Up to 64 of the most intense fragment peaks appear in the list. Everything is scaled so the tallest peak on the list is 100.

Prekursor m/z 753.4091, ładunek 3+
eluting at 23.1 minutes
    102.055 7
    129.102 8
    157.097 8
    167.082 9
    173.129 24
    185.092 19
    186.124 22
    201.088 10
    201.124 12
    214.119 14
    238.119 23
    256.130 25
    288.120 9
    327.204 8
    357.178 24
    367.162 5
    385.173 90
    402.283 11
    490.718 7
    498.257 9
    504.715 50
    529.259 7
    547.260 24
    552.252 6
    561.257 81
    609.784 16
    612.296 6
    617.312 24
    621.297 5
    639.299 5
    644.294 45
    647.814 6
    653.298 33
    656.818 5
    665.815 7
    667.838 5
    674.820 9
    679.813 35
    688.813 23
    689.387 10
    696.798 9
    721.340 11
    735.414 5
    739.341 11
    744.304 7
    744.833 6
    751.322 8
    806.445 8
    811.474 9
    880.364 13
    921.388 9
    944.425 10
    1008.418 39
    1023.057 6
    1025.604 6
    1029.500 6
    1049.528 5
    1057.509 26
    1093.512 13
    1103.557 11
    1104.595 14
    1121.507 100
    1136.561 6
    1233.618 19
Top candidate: NVILKNEITPSNEAMELSKK - 0.90
Modified residues: none
Formula: C97H168N26O33S
Theoretical neutral mass: 2257.1988 Da
Bond coverage: 9 of 19
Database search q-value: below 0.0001
Source protein: Coenzyme F420:L-glutamate ligase (cofE, Q6LYQ1)
Residues: 54-73
Organism: Methanococcus maripaludis
Precursor neutral mass: 2257.205 Da
Stretches of unproven order: N1-V2, L4-E7, N12-E13, M15-K20
Peak identities:
102.055  immonium E
129.102  y1-18
186.124  a2
214.119  b2
327.204  b3
617.312  y11^2+
667.838  y12^2+
735.414  y6
806.445  y7
811.474  b7
1023.057  y18^2+
1025.604  b9
1049.528  y9
1136.561  y10
1233.618  y11

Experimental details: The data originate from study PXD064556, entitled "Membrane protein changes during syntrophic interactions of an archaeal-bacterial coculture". Species listed for the study: Nitratidesulfovibrio vulgaris str. Hildenborough and Methanococcus maripaludis S2. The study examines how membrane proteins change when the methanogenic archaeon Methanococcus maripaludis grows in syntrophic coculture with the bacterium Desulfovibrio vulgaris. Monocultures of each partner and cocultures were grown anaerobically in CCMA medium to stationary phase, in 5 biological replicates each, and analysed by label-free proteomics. Sample details: treatment: monoculture; material: whole cells; medium: CCMA medium, anaerobic, 37 °C; time: stationary phase. Enzyme: trypsin. Which instrument and fragmentation? Orbitrap Exploris 480 and HCD.